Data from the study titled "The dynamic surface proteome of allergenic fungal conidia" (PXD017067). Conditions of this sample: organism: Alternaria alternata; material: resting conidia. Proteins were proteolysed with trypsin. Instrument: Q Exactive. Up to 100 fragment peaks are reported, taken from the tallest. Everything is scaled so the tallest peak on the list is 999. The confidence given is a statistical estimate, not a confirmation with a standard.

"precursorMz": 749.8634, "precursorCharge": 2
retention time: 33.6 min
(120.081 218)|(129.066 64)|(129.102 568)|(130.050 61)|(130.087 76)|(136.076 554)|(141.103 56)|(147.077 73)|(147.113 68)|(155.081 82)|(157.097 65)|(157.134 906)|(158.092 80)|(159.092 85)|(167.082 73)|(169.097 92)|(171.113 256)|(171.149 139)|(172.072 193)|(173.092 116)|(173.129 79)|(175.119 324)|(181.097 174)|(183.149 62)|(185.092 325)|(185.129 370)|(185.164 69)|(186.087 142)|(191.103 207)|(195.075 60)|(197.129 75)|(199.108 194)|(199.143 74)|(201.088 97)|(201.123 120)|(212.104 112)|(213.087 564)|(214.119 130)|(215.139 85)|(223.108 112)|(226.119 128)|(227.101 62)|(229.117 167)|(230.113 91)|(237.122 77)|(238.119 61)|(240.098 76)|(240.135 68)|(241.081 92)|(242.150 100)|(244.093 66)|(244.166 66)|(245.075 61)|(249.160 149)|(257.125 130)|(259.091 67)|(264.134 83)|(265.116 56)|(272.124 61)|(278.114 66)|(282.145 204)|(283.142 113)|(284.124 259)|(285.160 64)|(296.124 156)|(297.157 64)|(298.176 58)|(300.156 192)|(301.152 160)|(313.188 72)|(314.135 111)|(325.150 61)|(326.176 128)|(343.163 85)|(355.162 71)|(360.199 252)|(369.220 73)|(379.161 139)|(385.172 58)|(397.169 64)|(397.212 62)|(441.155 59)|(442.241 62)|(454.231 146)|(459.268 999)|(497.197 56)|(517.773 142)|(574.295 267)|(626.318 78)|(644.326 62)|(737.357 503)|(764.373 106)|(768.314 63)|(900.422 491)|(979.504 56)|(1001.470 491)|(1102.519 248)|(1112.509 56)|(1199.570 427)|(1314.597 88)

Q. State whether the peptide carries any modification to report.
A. Negative.

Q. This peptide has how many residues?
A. It has 13 residues.

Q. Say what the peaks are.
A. y1 175.119, y3 360.199, y4 459.268, y5 574.295, y6 737.357, y7 900.422, y8 1001.470, y9 1102.519, y10 1199.570, y11 1314.597, b2 185.129, b3 300.156, b4 397.212, y1-NH3 158.092, y4-NH3 442.241, b3-H2O 282.145, a2 157.134, internal-VG-CO 129.102, internal-VG 157.097, internal-PT-CO 171.113, internal-PT-H2O 181.097, internal-DP-CO 185.092, internal-GQ 186.087, internal-PT 199.108, internal-ID-CO 201.123, internal-DP 213.087, internal-ID 229.117, internal-DVG 272.124, internal-DPT-H2O 296.124, internal-DPT 314.135, Imm-Y 136.076

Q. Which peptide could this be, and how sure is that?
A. AIDPTTYYDVGQR (almost certain)

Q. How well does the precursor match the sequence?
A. Expected m/z 749.8623; deviation +1.5 ppm.

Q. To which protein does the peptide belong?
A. Transcription factor PacC (AA0117_g7174, A0A177DU84, Alternaria alternata), residues 248 to 260.